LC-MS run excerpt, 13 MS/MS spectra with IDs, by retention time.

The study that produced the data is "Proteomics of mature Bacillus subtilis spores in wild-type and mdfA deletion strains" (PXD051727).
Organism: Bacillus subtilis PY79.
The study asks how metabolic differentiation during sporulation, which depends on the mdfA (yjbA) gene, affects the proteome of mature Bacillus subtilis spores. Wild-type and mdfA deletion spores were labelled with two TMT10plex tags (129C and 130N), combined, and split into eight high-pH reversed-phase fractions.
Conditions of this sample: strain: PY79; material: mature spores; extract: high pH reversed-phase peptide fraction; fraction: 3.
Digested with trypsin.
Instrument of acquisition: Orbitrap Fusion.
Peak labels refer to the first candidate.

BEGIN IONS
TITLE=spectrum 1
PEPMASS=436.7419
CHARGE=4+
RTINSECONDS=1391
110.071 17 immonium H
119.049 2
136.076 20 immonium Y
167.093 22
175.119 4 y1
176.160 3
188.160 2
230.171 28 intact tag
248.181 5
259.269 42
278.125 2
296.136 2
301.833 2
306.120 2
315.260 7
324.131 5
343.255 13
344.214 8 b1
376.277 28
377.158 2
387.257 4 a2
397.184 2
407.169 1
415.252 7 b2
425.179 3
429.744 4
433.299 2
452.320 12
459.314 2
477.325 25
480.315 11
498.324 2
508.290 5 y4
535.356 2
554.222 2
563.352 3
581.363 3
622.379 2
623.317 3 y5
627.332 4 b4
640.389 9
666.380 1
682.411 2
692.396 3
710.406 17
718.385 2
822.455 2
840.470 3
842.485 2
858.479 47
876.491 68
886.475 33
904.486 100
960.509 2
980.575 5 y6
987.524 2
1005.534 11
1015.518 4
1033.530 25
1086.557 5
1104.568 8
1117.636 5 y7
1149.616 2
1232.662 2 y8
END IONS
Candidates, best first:
1. (+229.16)-NAPDHK(+229.16)DGYIR (probable, 90%)
Mods: a TMT 6/10/11-plex tag on the N-terminus and a TMT 6/10/11-plex tag on K6 | Organism: Bacillus subtilis | Precursor neutral mass: 1742.938 Da

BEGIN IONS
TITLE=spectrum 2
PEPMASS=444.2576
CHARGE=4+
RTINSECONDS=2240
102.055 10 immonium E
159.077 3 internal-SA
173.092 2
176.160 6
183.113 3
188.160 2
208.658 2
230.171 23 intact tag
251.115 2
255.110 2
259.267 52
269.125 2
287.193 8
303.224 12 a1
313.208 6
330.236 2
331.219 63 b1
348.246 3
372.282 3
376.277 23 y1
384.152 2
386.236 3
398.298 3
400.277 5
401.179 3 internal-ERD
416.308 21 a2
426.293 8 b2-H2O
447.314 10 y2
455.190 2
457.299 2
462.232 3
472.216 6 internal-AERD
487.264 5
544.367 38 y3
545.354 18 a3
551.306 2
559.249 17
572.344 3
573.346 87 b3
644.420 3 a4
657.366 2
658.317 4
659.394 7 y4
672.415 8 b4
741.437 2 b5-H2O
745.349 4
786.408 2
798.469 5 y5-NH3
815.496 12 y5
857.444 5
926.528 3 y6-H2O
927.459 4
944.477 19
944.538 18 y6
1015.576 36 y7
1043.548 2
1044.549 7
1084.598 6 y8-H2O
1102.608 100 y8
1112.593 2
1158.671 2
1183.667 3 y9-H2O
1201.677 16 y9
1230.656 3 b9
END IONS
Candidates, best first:
1. (+229.16)-TIEVSAERDPAK(+229.16) (secure, 99%)
Mods: a TMT 6/10/11-plex tag on the N-terminus and a TMT 6/10/11-plex tag on K12 | Organism: Bacillus subtilis | Precursor neutral mass: 1773.001 Da

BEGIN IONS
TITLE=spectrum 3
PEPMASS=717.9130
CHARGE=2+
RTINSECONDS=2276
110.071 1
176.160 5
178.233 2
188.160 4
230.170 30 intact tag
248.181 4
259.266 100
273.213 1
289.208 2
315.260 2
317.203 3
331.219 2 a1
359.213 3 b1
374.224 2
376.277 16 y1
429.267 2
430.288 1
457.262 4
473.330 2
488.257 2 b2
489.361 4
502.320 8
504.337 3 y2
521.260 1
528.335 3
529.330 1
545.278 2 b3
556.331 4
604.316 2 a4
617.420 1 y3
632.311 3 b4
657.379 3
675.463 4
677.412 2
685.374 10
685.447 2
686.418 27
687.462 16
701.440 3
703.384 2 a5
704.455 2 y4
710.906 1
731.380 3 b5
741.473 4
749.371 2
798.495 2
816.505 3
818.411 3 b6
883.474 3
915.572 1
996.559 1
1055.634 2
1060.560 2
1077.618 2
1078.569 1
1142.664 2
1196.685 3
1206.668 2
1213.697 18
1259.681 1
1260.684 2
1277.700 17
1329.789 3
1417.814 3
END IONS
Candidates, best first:
1. (+229.16)-EEGSVSLQK(+229.16) (probable, 90%)
Mods: a TMT 6/10/11-plex tag on the N-terminus and a TMT 6/10/11-plex tag on K9 | Organism: Bacillus subtilis | Precursor neutral mass: 1433.811 Da

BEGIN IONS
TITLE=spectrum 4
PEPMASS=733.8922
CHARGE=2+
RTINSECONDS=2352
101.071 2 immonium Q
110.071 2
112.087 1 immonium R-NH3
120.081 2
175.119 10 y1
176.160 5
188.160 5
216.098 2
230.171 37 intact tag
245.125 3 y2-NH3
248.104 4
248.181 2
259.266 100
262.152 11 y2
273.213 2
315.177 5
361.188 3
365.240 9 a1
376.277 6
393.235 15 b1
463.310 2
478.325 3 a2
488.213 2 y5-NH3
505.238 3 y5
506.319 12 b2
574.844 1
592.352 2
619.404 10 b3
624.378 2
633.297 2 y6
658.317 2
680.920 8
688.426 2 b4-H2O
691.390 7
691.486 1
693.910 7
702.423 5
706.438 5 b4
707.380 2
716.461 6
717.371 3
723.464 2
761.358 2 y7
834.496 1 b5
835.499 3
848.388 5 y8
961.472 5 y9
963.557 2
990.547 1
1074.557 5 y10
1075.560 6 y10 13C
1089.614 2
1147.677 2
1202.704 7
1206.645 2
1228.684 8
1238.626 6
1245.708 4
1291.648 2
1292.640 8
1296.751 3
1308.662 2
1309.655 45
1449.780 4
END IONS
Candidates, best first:
1. (+229.16)-YLLSQQGGESR (secure, 99%)
Mods: a TMT 6/10/11-plex tag on the N-terminus | Organism: Bacillus subtilis | Precursor neutral mass: 1465.770 Da

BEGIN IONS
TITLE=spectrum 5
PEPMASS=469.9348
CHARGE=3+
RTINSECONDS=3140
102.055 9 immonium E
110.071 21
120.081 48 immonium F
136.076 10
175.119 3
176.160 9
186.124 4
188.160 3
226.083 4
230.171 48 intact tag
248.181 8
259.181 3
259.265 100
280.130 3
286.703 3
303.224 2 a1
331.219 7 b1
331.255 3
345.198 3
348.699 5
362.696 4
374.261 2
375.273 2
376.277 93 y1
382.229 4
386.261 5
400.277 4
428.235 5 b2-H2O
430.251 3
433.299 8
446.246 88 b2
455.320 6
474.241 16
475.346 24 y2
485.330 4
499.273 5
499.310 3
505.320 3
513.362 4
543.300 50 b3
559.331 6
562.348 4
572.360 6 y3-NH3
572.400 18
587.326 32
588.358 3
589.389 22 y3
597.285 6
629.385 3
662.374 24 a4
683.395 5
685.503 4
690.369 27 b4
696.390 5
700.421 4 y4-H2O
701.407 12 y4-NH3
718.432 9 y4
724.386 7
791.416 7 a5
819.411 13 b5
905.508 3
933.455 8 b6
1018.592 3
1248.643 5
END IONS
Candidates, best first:
1. (+229.16)-TDPFENVK(+229.16) (secure, 99%)
Mods: a TMT 6/10/11-plex tag on the N-terminus and a TMT 6/10/11-plex tag on K8 | Organism: Bacillus subtilis | Precursor neutral mass: 1406.783 Da

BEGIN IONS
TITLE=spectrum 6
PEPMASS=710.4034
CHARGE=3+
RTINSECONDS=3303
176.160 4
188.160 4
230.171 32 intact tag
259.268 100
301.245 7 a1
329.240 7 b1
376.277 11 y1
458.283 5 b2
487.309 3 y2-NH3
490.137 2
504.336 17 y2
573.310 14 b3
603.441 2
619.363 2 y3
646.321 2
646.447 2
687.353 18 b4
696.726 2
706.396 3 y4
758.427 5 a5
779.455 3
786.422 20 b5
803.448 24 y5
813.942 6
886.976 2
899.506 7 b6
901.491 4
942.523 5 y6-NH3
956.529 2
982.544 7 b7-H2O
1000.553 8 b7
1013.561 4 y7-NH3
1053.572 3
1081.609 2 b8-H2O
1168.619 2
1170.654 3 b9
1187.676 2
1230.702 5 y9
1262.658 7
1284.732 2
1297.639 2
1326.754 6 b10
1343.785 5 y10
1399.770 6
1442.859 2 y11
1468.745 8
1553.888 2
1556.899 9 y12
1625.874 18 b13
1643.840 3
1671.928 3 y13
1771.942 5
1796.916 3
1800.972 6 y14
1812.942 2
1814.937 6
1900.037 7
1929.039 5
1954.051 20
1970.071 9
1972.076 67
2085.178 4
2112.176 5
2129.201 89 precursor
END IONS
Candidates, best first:
1. (+229.16)-VEDNVLTVARPSDQK(+229.16) (secure, 99%)
Mods: a TMT 6/10/11-plex tag on the N-terminus and a TMT 6/10/11-plex tag on K15 | Organism: Bacillus subtilis | Precursor neutral mass: 2128.188 Da

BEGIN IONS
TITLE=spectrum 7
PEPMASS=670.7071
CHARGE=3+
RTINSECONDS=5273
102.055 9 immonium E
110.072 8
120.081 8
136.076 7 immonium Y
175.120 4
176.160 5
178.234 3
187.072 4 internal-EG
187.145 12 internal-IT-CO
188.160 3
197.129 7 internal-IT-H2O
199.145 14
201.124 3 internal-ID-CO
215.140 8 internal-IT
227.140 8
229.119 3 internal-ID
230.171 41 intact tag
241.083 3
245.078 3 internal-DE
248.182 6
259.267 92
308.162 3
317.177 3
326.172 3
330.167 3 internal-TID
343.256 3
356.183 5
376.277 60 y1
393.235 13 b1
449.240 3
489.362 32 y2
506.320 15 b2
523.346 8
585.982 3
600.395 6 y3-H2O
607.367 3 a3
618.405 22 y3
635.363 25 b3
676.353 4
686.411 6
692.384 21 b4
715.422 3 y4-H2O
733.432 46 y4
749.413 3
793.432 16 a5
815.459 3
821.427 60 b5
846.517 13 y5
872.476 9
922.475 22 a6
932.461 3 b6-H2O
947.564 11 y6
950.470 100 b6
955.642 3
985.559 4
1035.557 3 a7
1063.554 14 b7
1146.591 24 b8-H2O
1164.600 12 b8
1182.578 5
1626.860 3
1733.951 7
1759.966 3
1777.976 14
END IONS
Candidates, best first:
1. (+229.16)-YLEGEEITIDELK(+229.16) (secure, 99%)
Mods: a TMT 6/10/11-plex tag on the N-terminus and a TMT 6/10/11-plex tag on K13 | Organism: Bacillus subtilis | Precursor neutral mass: 2009.099 Da

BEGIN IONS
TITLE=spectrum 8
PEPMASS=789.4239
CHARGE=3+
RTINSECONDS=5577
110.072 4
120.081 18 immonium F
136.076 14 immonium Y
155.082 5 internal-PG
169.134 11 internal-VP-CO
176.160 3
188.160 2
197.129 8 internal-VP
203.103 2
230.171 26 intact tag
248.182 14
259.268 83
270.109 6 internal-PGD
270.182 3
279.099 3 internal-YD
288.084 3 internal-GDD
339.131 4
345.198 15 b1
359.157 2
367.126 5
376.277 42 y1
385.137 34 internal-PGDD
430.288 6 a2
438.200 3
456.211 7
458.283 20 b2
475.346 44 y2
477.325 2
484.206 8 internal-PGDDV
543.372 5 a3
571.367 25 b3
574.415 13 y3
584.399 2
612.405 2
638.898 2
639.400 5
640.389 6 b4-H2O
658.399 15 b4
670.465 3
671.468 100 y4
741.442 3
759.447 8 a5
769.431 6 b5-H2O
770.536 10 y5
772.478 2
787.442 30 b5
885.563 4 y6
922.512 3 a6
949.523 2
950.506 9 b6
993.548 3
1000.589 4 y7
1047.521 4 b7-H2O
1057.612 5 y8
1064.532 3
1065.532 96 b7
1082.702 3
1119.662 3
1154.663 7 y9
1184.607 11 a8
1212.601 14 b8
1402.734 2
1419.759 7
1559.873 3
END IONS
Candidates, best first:
1. (+229.16)-DLLSEYDFPGDDVPVVK(+229.16) (secure, 99%)
Mods: a TMT 6/10/11-plex tag on the N-terminus and a TMT 6/10/11-plex tag on K17 | Organism: Bacillus subtilis | Precursor neutral mass: 2365.250 Da

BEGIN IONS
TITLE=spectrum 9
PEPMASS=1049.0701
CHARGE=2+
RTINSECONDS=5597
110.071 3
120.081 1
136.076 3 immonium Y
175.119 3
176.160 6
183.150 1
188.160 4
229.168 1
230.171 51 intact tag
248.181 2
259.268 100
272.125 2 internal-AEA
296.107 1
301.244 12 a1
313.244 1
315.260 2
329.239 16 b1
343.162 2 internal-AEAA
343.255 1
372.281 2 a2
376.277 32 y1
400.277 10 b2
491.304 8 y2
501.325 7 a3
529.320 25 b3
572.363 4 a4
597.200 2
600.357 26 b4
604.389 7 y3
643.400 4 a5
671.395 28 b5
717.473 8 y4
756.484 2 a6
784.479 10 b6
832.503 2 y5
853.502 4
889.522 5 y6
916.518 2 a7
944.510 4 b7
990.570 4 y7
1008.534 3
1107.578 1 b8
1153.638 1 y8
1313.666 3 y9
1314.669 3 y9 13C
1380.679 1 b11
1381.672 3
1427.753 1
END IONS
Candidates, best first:
1. (+229.16)-VAEAAIC(+57.02)YTGDILDK(+229.16) (secure, 99%)
Mods: a TMT 6/10/11-plex tag on the N-terminus, carbamidomethylation on C7 and a TMT 6/10/11-plex tag on K15 | Organism: Bacillus subtilis | Precursor neutral mass: 2096.126 Da

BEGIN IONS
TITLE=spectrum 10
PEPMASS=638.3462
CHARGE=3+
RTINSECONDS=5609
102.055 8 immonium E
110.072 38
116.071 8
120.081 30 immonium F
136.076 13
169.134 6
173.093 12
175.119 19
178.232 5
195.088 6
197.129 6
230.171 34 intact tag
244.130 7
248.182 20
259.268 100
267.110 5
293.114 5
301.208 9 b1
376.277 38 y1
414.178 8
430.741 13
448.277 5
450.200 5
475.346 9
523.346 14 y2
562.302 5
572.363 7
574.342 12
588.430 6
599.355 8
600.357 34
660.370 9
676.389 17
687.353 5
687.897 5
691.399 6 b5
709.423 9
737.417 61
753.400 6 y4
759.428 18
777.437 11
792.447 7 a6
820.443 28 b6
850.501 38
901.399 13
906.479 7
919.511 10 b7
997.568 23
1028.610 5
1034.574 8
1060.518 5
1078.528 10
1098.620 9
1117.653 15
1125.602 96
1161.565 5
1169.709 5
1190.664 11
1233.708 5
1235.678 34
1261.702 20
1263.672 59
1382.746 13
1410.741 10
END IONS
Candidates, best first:
1. (+229.16)-AVSFGEVLQDDFK(+229.16) (probable, 90%)
Mods: a TMT 6/10/11-plex tag on the N-terminus and a TMT 6/10/11-plex tag on K13 | Organism: Bacillus subtilis | Precursor neutral mass: 1912.017 Da

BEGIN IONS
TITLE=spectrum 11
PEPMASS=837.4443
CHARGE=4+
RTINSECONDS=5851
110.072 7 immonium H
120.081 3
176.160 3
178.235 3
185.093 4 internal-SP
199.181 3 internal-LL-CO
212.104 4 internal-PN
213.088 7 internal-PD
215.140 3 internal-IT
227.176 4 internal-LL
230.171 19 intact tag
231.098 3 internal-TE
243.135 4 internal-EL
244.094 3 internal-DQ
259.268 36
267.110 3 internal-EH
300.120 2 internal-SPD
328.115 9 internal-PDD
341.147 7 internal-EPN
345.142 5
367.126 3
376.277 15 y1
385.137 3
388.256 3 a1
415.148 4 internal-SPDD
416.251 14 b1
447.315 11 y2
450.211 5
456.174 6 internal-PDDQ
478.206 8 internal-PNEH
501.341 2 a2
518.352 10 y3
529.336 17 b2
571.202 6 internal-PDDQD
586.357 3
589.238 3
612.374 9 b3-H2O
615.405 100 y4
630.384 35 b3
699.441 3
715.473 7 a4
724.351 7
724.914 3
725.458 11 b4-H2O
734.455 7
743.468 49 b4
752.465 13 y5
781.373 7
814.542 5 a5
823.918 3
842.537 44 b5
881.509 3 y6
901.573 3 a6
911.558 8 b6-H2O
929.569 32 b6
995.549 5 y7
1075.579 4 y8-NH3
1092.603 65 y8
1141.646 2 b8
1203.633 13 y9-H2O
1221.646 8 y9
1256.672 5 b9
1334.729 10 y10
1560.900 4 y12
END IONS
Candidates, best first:
1. (+229.16)-WITLVSPDDQDGTELLLEPNEHPAAK(+229.16) (secure, 99%)
Mods: a TMT 6/10/11-plex tag on the N-terminus and a TMT 6/10/11-plex tag on K26 | Organism: Bacillus subtilis | Precursor neutral mass: 3345.748 Da

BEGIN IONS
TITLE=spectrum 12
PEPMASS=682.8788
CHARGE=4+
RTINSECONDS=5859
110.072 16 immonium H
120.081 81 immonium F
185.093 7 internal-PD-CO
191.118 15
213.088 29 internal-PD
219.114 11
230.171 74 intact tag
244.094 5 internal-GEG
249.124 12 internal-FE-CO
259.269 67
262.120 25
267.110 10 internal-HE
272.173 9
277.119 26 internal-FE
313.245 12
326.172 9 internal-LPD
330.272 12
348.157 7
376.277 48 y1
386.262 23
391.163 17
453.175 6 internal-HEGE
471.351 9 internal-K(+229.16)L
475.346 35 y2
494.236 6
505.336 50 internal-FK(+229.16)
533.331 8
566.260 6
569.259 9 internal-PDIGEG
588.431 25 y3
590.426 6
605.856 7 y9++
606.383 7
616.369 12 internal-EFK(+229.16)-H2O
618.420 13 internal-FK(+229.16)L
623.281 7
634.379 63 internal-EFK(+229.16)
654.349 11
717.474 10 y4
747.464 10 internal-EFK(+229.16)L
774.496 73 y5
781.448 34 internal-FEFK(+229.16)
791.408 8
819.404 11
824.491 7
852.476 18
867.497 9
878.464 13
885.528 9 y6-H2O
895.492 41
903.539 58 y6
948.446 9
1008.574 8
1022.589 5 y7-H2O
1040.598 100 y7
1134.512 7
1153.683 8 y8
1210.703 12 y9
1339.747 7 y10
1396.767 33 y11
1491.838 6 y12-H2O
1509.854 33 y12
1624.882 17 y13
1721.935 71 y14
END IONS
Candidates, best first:
1. (+42.01)-AFEFK(+229.16)LPDIGEGIHEGEIVK(+229.16) (secure, 99%)
Mods: acetylation on the N-terminus, a TMT 6/10/11-plex tag on K5 and a TMT 6/10/11-plex tag on K20 | Organism: Bacillus subtilis | Precursor neutral mass: 2727.486 Da

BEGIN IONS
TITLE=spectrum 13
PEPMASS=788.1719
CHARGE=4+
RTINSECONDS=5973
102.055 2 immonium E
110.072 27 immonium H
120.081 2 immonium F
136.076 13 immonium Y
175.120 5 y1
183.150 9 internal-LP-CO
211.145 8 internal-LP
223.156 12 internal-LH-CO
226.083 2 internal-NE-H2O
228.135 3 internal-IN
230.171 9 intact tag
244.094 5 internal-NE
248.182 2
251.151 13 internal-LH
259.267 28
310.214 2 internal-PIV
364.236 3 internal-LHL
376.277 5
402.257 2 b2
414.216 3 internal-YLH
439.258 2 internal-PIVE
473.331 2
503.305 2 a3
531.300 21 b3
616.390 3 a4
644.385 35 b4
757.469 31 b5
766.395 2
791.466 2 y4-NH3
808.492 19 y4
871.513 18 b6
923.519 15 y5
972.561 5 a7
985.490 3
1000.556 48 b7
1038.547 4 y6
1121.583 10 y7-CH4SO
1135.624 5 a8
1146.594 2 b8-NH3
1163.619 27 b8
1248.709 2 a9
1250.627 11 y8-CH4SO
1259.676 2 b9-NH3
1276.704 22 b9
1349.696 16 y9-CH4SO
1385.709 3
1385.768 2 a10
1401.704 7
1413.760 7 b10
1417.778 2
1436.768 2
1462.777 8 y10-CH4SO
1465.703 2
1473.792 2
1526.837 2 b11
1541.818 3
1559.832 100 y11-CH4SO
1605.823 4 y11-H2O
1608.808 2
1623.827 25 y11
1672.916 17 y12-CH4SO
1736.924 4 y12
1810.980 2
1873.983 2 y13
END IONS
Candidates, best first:
1. (+229.16)-TAEIINEYLHLPIVEM(+15.99)DDFK(+229.16)ER (secure, 99%)
Mods: a TMT 6/10/11-plex tag on the N-terminus, oxidation on M16 and a TMT 6/10/11-plex tag on K20 | Organism: Bacillus subtilis | Precursor neutral mass: 3148.658 Da